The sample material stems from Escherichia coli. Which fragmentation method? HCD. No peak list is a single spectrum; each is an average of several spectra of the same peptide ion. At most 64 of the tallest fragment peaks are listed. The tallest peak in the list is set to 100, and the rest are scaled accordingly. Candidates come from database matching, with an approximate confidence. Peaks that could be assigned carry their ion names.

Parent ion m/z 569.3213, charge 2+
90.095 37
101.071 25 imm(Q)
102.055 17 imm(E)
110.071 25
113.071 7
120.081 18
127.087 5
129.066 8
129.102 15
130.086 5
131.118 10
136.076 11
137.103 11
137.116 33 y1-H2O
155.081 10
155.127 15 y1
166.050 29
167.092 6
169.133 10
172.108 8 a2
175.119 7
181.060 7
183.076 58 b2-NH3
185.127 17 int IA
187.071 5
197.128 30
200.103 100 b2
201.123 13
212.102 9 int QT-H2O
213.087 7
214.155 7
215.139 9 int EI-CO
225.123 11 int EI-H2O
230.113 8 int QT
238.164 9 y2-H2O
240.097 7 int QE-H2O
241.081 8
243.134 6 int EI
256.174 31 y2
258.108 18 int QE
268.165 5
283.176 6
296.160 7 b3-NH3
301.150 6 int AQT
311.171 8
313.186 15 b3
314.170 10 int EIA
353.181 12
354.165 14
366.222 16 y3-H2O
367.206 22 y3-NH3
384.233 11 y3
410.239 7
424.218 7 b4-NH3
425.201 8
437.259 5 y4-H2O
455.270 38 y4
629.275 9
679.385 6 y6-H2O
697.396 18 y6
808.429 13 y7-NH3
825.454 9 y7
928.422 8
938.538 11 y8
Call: AQLQEIAQTK[Label:13C(6)15N(2)], probability 0.99
Chemical formula: C42[13C]6H84N12[15N]2O17 | Monoisotopic mass: 1136.6281 Da | Share of listed intensity explained: 61% | Backbone bonds with an ion: 7 of 9 | From protein: Large ribosomal subunit protein uL11 (rplK, P0A7J7)